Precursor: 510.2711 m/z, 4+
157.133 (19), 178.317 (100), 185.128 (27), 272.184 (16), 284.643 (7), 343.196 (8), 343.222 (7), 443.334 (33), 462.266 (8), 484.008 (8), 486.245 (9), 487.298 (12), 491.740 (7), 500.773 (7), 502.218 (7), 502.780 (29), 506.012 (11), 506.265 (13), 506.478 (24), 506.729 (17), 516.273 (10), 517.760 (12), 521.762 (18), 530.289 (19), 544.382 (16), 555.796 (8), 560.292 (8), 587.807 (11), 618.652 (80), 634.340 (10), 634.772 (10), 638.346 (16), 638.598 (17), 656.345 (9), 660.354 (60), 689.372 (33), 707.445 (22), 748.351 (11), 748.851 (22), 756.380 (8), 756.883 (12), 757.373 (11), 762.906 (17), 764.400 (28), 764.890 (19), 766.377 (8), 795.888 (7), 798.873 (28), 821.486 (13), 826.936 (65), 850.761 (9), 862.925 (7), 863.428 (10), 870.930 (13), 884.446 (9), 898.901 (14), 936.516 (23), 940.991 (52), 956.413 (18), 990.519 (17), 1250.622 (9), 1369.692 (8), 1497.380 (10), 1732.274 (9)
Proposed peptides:
#1 AIIKTYNDDPTKFQDLR 0.99
Modified residues: none; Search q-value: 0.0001; Precursor neutral mass: 2037.055 Da; Order not shown by the fragments: P10-K12
Peak annotations: 157.133 is a2; 185.128 is b2; 272.184 is z2; 443.334 is c4; 502.780 is y8^2+; 506.012 is p-NH3^4+; 506.265 is p-NH3^4+ 13C; 517.760 is b9^2+; 544.382 is c5; 560.292 is y9^2+; 618.652 is y15^3+; 656.345 is y16^3+; 689.372 is c12^2+; 707.445 is c6; 748.351 is z12^2+; 762.906 is c13^2+; 798.873 is z13^2+; 821.486 is c7; 826.936 is c14^2+; 862.925 is z14^2+; 863.428 is z14^2+ 13C; 870.930 is y14^2+; 884.446 is c15^2+; 936.516 is c8; 940.991 is c16^2+

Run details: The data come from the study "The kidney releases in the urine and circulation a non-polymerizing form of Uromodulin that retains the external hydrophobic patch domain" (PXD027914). For digestion, trypsin was used. Fragmented by EThcD.